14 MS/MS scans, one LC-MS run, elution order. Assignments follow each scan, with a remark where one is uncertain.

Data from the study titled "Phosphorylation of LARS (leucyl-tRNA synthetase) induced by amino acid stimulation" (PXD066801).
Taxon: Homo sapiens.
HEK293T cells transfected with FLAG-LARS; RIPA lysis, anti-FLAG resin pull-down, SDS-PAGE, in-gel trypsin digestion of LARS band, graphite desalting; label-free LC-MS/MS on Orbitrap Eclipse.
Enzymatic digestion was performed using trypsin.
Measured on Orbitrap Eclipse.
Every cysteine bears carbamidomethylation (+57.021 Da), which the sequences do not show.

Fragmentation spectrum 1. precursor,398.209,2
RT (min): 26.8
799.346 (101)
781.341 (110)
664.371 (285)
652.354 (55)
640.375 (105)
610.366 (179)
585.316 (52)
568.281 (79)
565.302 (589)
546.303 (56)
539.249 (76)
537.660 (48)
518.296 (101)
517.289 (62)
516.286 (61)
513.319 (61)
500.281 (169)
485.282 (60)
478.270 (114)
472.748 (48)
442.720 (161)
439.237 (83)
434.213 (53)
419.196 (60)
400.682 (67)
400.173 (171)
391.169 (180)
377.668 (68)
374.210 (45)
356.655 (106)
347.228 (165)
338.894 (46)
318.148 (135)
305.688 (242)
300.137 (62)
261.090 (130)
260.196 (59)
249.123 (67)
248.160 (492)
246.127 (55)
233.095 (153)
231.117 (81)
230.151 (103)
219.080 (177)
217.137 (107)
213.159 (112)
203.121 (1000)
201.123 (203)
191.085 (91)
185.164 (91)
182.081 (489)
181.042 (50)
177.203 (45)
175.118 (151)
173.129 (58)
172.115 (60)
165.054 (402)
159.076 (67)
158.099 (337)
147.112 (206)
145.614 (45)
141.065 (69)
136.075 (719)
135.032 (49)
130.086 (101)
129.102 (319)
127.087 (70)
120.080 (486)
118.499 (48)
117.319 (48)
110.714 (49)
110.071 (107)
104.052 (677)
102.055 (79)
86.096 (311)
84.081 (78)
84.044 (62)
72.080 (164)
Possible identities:
1) MVSMVTK: 0.99
Explained intensity: 38%; Protein: Ubiquitin-like modifier-activating enzyme 1 (UBA1, P22314); Residues: 220-226; Precursor neutral mass: 794.403 Da; Stretches of unproven order: none
Peak assignments: 72.08: imm. V, 84.08: imm. K-NH3, 104.05: imm. M, 129.10: y1-H2O, 130.09: y1-NH3, 147.11: y1, 203.12: a2, 230.15: y2-H2O, 231.12: b2, 248.16: y2, 300.14: b3-H2O, 318.15: b3, 347.23: y3, 419.20: internal-SMVT, 478.27: y4, 565.30: y5, 664.37: y6

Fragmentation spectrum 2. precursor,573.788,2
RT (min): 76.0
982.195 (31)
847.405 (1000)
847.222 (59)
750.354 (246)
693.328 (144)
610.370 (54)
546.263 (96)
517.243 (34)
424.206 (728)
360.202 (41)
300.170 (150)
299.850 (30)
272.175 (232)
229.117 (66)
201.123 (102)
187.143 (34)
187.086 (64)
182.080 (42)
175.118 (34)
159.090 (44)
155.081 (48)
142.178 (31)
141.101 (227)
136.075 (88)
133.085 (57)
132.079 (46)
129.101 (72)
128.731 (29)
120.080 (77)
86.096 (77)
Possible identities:
1) LWPGFGENAR: 0.99
Explained intensity: 74%; Protein: Phosphoenolpyruvate carboxykinase [GTP], mitochondrial (PCK2, Q16822); Residues: 544-553; Precursor neutral mass: 1145.561 Da; Stretches of unproven order: G6-E7, N8-A9
Peak assignments: 86.10: imm. L/I, 120.08: imm. F, 155.08: internal-PG, 159.09: imm. W, 175.12: y1, 272.18: a2, 300.17: b2, 360.20: y3, 424.21: y8²⁺, 517.24: y9²⁺, 546.26: y5, 693.33: y6, 750.35: y7, 847.41: y8

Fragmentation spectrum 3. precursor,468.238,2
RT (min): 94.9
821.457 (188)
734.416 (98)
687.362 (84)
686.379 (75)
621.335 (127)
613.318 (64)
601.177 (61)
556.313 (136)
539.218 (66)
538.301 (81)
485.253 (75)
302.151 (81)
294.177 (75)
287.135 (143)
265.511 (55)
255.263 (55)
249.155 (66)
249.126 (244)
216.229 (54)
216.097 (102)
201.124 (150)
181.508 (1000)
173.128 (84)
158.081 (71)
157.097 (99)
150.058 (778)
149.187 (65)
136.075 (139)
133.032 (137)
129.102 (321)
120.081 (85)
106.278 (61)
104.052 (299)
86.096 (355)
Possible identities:
1) GVLSQAMVM: 0.98
Explained intensity: 52%; Protein: Aminoacyl tRNA synthase complex-interacting multifunctional protein 1 (AIMP1, Q12904); Residues: 220-228; Precursor neutral mass: 934.461 Da; Stretches of unproven order: G1-V2, L3-A6
Peak assignments: 86.10: imm. L/I, 104.05: imm. M, 129.10: a2, 150.06: y1, 157.10: b2, 173.13: internal-LS-CO, 201.12: internal-LS, 216.10: internal-SQ, 249.13: y2, 287.14: internal-SQA, 302.15: internal-AMV, 538.30: b6-H2O, 556.31: b6

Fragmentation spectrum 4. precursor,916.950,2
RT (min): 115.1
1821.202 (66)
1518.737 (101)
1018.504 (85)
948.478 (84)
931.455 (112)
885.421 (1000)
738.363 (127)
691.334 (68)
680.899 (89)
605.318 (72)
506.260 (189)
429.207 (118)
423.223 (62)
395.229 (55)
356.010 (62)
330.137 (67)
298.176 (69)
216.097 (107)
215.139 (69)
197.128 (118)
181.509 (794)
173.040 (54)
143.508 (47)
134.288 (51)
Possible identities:
1) NTNVYVSGLPPDITVDE: 0.90
Explained intensity: 49%; Protein: 17S U2 SnRNP complex component HTATSF1 (HTATSF1, O43719); Residues: 132-148; Precursor neutral mass: 1831.885 Da; Stretches of unproven order: N1-T2, Y5-V6, S7-L9, P10-E17
Peak assignments: 197.13: internal-IT-H2O, 215.14: internal-IT, 216.10: b2, 330.14: b3, 423.22: internal-LPPD, 429.21: b4, 691.33: b6, 885.42: y8, 931.46: b9-NH3, 948.48: b9

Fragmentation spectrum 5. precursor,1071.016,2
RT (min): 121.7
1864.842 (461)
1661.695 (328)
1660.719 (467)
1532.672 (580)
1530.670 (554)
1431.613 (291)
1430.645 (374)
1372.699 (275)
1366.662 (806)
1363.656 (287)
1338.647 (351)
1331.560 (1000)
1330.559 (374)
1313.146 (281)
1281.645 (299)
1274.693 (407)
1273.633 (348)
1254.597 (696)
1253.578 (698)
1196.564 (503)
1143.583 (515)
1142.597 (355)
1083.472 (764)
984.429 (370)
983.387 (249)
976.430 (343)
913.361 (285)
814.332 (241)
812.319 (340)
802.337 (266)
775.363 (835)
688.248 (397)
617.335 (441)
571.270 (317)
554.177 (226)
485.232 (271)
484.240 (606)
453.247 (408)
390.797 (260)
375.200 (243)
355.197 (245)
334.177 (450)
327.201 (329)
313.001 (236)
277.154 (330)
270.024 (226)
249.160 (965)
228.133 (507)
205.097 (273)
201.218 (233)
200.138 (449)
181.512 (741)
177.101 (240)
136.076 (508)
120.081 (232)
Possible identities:
1) VEMEDAHTAVIGLPSGLESW: 0.90
Explained intensity: 25%; Protein: Protein phosphatase 1A (PPM1A, P35813); Residues: 34-53; Precursor neutral mass: 2140.017 Da; Stretches of unproven order: V1-H7, A9-V10, P14-S19
Peak assignments: 205.10: y1, 355.20: internal-GLPS, 484.24: internal-PSGLE, 571.27: internal-PSGLES, 775.36: y7, 812.32: b7, 913.36: b8, 1083.47: b10, 1196.56: b11, 1253.58: b12, 1366.66: b13

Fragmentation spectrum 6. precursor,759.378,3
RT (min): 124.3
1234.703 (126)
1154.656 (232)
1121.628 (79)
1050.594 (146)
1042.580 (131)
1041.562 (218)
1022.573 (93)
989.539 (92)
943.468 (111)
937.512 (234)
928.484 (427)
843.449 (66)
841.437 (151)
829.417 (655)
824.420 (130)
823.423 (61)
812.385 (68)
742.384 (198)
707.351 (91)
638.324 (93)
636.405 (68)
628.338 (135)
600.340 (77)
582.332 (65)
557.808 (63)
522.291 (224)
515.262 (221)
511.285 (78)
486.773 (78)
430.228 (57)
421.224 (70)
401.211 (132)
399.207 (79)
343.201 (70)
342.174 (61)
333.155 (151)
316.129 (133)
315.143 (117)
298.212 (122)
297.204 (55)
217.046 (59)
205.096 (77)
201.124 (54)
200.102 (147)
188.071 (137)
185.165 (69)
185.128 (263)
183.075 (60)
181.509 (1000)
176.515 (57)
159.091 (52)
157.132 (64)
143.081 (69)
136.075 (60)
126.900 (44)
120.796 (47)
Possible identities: unassigned
Precursor neutral mass: 2275.112 Da

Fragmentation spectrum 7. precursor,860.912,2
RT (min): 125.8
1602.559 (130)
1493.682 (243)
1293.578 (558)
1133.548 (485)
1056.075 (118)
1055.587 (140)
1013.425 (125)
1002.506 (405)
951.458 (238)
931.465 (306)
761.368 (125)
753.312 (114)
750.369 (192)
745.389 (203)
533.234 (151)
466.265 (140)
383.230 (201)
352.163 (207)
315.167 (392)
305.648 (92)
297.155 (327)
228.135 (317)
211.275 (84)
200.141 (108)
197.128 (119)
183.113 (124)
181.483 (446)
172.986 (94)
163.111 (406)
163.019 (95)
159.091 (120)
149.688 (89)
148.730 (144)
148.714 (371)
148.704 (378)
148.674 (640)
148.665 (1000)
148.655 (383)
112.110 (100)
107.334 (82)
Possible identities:
1) LNSLCMAWLVDHVY: 0.99
Explained intensity: 40%; Precursor neutral mass: 1719.809 Da; Stretches of unproven order: L1-N2, L9-V10, D11-Y14
Peak assignments: 159.09: imm. W, 200.14: a2, 228.14: b2, 297.16: b3-H2O, 315.17: b3, 352.16: internal-VDH, 533.23: y4, 745.39: y6, 761.37: b13-H2O²⁺, 931.47: y7, 1002.51: y8, 1133.55: y9, 1293.58: y10, 1493.68: y12

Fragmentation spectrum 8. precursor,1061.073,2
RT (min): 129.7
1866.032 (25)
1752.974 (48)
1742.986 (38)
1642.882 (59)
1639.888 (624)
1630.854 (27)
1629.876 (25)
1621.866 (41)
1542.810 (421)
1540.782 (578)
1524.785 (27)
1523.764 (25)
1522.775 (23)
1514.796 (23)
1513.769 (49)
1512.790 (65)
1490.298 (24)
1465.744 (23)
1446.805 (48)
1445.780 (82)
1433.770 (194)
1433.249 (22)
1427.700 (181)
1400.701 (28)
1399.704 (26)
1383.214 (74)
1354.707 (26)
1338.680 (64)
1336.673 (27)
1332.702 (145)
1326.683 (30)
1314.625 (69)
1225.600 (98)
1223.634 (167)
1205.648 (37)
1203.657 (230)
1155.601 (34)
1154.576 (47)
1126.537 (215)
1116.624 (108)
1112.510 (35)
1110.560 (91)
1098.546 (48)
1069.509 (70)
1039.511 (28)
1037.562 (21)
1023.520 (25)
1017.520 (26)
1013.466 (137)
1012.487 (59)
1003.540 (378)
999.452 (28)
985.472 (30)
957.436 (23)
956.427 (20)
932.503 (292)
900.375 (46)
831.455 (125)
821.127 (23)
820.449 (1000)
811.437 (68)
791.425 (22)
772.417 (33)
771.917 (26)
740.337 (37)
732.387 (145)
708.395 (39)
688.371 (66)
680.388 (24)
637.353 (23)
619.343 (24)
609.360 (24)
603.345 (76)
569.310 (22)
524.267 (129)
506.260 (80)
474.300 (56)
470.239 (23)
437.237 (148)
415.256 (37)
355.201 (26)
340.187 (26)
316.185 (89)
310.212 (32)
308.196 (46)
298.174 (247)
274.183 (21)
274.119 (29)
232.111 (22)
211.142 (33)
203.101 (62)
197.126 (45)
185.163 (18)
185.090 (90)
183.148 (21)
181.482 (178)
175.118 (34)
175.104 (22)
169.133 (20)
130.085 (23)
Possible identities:
1) VTWLAETTHALPIPVICVT: 0.30
Precursor neutral mass: 2120.131 Da
Peak assignments: 688.37: y6, 708.40: b13-H2O²⁺, 811.44: y15²⁺, 1039.51: b9, 1110.56: b10, 1223.63: b11, 1433.77: b13, 1621.87: y15, 1742.99: b16

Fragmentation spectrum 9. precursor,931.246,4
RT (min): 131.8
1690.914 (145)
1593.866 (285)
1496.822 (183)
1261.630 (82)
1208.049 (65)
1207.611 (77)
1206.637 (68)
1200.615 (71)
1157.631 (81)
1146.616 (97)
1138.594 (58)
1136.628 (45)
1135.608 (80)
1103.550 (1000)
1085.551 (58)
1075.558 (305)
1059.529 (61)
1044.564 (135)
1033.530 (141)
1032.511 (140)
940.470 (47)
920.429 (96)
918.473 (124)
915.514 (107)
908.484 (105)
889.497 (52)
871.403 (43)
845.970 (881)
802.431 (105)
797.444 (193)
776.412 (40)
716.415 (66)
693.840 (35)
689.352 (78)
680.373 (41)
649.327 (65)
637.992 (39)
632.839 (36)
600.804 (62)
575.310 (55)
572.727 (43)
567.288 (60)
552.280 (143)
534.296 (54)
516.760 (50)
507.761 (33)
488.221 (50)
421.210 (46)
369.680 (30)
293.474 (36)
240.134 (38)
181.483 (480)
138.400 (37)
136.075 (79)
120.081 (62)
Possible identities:
1) GIASTSDPPTANIKPTPVVSTPSKVTAAAMAGNKSTPR as its M+1 isotope: 0.60
Precursor neutral mass: 3720.955 Da (M+1 peak)
Peak assignments: 507.76: y10-H2O²⁺, 516.76: y10²⁺, 552.28: y11²⁺, 908.48: y27³⁺, 1032.51: y10, 1085.55: y11-H2O, 1103.55: y11, 1496.82: y30²⁺

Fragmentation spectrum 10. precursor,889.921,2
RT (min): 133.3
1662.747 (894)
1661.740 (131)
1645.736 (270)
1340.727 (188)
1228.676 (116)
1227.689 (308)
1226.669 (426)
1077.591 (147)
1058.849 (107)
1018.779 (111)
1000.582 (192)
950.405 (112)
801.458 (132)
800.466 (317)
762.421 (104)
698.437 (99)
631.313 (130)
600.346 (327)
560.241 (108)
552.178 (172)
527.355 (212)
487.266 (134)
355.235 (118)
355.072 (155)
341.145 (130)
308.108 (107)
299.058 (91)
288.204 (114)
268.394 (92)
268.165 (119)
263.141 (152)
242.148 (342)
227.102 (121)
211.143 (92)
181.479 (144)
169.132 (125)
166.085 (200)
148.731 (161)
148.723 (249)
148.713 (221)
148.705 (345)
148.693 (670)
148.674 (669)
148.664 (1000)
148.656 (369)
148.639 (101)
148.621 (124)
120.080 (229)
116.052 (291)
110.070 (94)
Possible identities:
1) FCEDIGVEPENIIML: 0.60
Precursor neutral mass: 1777.827 Da
Peak assignments: 120.08: imm. F, 263.14: y2, 308.11: b2, 552.18: b4, 950.41: b8, 1227.69: y11

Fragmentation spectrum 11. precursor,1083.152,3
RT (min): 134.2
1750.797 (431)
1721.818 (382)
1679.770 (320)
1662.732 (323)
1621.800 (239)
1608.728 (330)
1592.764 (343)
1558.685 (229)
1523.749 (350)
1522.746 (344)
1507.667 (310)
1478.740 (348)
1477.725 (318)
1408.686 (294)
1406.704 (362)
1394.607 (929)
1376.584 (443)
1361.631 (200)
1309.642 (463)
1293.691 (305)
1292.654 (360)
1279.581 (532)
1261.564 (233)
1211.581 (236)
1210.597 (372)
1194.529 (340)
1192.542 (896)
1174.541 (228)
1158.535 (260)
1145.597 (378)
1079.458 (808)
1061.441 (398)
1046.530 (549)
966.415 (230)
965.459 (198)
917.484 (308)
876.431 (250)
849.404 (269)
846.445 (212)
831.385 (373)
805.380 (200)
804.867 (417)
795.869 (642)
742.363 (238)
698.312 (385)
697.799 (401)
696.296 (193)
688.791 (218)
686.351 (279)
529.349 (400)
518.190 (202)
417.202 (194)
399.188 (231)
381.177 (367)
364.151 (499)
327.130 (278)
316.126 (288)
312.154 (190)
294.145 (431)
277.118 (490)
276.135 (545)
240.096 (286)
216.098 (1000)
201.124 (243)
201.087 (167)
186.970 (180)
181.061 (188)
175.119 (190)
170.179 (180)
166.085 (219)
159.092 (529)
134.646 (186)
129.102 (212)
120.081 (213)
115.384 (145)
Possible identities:
1) EALKDEYDDLSDLTAAQQETLSDWESQF: 0.99
Explained intensity: 54%; Protein: Membrane-associated progesterone receptor component 1 (PGRMC1, O00264); Residues: 133-160; Precursor neutral mass: 3246.434 Da; Stretches of unproven order: E1-A2, L3-Y7, Q17-D23, W24-E25
Peak assignments: 120.08: imm. F, 159.09: imm. W, 166.09: y1, 201.09: b2, 201.12: internal-LS, 216.10: internal-SQ, 276.14: y2-H2O, 277.12: y2-NH3, 294.15: y2, 316.13: internal-WE, 364.15: y3-NH3, 381.18: y3, 518.19: internal-SDWE, 688.79: b12-H2O²⁺, 696.30: y5, 697.80: b12²⁺, 795.87: b14-H2O²⁺, 804.87: b14²⁺, 831.39: b7-H2O, 849.40: b7, 1061.44: b9-H2O, 1079.46: b9, 1174.54: b10-H2O, 1192.54: b10, 1261.56: b11-H2O, 1279.58: b11, 1376.58: b12-H2O, 1394.61: b12, 1507.67: b13, 1608.73: b14, 1662.73: b15-NH3, 1679.77: b15, 1750.80: b16

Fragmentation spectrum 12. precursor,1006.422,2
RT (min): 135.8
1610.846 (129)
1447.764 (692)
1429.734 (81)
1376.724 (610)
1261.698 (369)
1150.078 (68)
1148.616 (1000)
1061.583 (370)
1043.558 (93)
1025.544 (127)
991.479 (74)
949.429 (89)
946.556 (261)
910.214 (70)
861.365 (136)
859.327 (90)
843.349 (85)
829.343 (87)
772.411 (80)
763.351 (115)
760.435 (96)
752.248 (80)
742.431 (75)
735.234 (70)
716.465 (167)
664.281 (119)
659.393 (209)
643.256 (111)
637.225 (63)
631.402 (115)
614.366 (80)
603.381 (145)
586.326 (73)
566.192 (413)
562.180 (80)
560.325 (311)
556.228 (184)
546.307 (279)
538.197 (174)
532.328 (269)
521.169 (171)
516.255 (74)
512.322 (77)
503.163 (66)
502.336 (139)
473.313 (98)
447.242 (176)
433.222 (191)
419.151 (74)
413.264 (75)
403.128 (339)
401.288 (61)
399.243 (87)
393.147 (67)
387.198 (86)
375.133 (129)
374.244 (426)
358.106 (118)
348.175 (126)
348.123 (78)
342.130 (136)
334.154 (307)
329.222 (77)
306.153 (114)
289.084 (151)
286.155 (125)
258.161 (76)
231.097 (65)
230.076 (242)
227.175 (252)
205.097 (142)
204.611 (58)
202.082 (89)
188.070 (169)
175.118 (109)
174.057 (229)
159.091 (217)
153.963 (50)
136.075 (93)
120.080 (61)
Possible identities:
1) GAFCDLVWSDPEDVDTW: 0.80
Precursor neutral mass: 2010.829 Da
Peak assignments: 120.08: imm. F, 159.09: imm. W, 205.10: y1, 664.28: b6, 763.35: b7, 843.35: y7-H2O, 861.37: y7, 949.43: b8

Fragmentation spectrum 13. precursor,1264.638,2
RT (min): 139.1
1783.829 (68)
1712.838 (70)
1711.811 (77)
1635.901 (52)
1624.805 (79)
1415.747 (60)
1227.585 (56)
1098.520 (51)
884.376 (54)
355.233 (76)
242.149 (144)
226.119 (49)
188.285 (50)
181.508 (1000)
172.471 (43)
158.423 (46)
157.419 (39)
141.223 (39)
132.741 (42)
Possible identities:
1) LQLYDLASGNLLETIDAHDGALW: 0.90
Explained intensity: 26%; Protein: WD repeat-containing protein 3 (WDR3, Q9UNX4); Residues: 478-500; Precursor neutral mass: 2527.261 Da; Stretches of unproven order: L1-Q2, Y4-A7, G9-L12, T14-I15, D16-W23
Peak assignments: 242.15: b2, 355.23: b3, 884.38: y8, 1098.52: y10, 1227.59: y11, 1624.81: y15, 1711.81: y16

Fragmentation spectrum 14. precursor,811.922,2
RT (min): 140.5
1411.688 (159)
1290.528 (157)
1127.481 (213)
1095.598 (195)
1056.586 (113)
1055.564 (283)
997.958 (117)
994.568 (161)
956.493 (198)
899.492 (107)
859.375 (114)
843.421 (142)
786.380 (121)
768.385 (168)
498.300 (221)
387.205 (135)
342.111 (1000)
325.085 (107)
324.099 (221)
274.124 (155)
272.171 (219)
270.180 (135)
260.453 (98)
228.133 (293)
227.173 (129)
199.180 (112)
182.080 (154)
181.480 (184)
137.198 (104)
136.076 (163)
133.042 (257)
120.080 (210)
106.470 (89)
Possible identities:
1) ILEDLDSLGVLICY: 0.90
Explained intensity: 49%; Protein: Acyl-coenzyme A thioesterase 9, mitochondrial (ACOT9, Q9Y305); Residues: 116-129; Precursor neutral mass: 1621.829 Da; Stretches of unproven order: E3-S7, L8-G9
Peak assignments: 133.04: imm. C(cam), 136.08: imm. Y, 182.08: y1, 199.18: a2, 227.17: b2, 270.18: internal-LGV, 324.10: y2-H2O, 342.11: y2, 387.21: internal-LIC, 768.39: b7-H2O, 786.38: b7, 956.49: b9, 1055.56: b10